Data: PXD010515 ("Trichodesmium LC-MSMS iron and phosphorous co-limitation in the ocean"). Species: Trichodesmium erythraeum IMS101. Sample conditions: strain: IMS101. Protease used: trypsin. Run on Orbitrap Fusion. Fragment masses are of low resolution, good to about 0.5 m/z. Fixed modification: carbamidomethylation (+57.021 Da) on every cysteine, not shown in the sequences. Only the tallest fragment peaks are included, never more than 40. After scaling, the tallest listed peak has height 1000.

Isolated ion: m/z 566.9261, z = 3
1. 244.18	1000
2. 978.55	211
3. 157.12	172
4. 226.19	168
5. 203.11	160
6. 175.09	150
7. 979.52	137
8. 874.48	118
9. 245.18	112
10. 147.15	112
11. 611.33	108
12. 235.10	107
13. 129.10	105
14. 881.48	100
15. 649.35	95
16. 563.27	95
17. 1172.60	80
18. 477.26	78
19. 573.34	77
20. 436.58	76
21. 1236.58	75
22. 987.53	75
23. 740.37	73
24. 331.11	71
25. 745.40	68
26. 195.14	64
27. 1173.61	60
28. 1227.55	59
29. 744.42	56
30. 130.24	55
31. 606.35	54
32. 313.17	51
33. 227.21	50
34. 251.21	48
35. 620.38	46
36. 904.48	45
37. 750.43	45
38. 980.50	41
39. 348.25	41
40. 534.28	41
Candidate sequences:
- SDQM(ox)PHIEGDTIDPK | 0.99
PTMs: oxidation on M4 | Molecular formula: C70H111N19O28S | Error: -0.1 ppm | Matched intensity: 55% | Cleavages seen: 11 of 14 | Protein: UDP-glucose 4-epimerase (Tery_4630, Q10VX2) | Position in protein: 104-118 | Residues the ladder does not order: S1-D2, G9-D10, I12-D13
Assigned peaks: {"y1": 147.15, "y2": 244.18, "y5": 573.34, "y7": 745.40, "y8": 874.48, "y9": 987.53, "y10(2+)": 563.27, "y11(2+)": 611.33, "b2": 203.11, "b3": 331.11, "b11": 1227.55, "y1-H2O": 129.10, "y2-H2O": 226.19, "b3-H2O": 313.17, "a2": 175.09}